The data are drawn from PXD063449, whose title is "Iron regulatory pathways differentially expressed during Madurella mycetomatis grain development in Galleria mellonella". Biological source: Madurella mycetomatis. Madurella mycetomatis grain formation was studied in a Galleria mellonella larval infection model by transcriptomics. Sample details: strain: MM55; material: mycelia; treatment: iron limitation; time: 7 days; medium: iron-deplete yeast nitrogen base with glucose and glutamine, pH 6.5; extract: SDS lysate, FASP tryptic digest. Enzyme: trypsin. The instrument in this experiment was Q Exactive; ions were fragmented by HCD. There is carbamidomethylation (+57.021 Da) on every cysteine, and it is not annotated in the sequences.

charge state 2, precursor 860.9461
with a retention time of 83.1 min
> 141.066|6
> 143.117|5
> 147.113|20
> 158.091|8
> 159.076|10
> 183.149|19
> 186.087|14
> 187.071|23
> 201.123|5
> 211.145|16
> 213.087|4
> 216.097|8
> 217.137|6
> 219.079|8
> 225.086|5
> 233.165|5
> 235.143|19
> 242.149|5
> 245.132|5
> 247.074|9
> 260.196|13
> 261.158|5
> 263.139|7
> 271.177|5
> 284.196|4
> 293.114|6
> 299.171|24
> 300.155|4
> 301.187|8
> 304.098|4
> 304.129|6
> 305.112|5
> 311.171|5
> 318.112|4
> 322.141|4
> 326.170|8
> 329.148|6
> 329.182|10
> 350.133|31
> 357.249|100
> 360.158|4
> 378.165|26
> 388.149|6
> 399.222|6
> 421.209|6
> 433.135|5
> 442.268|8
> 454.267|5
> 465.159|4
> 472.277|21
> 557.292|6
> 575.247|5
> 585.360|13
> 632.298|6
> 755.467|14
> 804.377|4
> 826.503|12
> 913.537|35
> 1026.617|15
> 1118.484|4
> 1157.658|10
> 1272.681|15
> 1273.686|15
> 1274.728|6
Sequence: GEYVDMISAGILDPLK
ID confidence: 0.99
Modifications: none
Calculated mass: 1719.8753 Da
Error: +1.3 ppm
Intensity explained: 75%
From protein: Heat shock protein 60 (MMYC01_201385, A0A175WCI9)
Order taken from the database: G1-E2, G10-I11
Fragment assignments: 147.113 (y1), 260.196 (y2), 357.249 (y3), 472.277 (y4), 585.360 (y5), 755.467 (y7), 826.503 (y8), 913.537 (y9), 1026.617 (y10), 1157.658 (y11), 1272.681 (y12), 187.071 (b2), 350.133 (b3), 454.267 (y4-H2O), 159.076 (a2), 322.141 (a3), 183.149 (internal PL-CO), 201.123 (internal IS), 211.145 (internal PL), 213.087 (internal DP), 216.097 (internal SAG), 217.137 (internal MI-CO), 219.079 (internal DM-CO), 235.143 (internal YV-CO), 242.149 (internal AGI), 245.132 (internal MI), 247.074 (internal DM), 263.139 (internal YV), 284.196 (internal GIL), 293.114 (internal EY), 326.170 (internal LDP), 329.182 (internal ISAG), 360.158 (internal DMI), 378.165 (internal YVD), 399.222 (internal GILD), 1273.686 (y12 13C)